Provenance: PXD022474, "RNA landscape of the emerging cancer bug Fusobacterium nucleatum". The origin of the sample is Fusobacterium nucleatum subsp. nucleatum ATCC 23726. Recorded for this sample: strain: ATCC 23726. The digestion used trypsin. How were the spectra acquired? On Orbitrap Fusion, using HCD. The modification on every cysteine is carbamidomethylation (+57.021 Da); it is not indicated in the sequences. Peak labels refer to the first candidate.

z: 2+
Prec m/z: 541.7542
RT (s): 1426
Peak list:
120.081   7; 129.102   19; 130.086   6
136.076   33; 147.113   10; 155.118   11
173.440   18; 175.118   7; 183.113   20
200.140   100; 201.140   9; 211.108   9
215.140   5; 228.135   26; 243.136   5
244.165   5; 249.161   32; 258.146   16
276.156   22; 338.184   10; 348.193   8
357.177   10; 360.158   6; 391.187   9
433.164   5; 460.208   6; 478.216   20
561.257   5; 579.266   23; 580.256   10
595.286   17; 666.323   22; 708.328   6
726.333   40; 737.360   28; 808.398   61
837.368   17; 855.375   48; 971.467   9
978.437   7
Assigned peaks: 147.113 = y1 +K | 276.156 = y2 +E | 391.187 = y3 +D | 478.216 = y4 +S | 579.266 = y5 +T | 726.333 = y6 +F | 855.375 = y7 +E | 228.135 = b2 +NL | 357.177 = b3 +E | 129.102 = y1-H2O | 130.086 = y1-NH3 | 258.146 = y2-H2O | 460.208 = y4-H2O | 561.257 = y5-H2O | 708.328 = y6-H2O | 837.368 = y7-H2O | 211.108 = b2-NH3 | 200.140 = a2 | 215.140 = internal-LE-CO | 243.136 = internal-LE | 120.081 = Imm-F
Rank 1: NLEFTSDEK - 0.99
Modified residues: none
Molecular formula: C46H71N11O19
Calculated monoisotopic mass: 1081.4928 Da
Mass error: +1.0 ppm
Explained intensity: 56%
Backbone bonds with an ion: 7 of 8
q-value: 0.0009
Organism: Fusobacterium nucleatum
Observed mass: 1081.494 Da
Order taken from the database: N1-L2